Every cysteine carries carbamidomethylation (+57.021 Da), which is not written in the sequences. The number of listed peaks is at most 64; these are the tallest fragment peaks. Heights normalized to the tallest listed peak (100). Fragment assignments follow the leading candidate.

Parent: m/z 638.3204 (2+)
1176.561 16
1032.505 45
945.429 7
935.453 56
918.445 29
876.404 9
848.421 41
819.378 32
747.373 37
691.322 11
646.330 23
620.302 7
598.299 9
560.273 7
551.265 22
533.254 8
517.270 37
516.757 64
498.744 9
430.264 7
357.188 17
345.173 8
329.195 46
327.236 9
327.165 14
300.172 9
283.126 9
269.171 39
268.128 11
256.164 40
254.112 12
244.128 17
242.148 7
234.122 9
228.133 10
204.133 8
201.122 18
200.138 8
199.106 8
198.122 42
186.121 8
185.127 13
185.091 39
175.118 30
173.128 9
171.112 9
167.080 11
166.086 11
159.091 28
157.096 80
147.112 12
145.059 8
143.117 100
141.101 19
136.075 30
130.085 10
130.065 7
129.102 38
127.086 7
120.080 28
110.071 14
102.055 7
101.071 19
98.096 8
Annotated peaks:
y1 +R 175.118
y5 646.330
y6 +T 747.373
y7 +T 848.421
y8 +S 935.453
y9 +P 1032.505
y9++ 516.757
y10++ +S 560.273
y11 +G 1176.561
b2 +VG 157.096
b3 +S 244.128
y10-H2O++ 551.265
a2 129.102
E immonium 102.055
W immonium 159.091
Proposed sequence: VGSPSTTEGWVR [99%]
Calculated mass: 1274.6255 Da; Precursor error: +0.6 ppm; Explained intensity: 38%; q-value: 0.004; Residues whose order the peaks leave open: E8-V11

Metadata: The sample: material: lung. The digest was prepared with trypsin. Fragmented using HCD.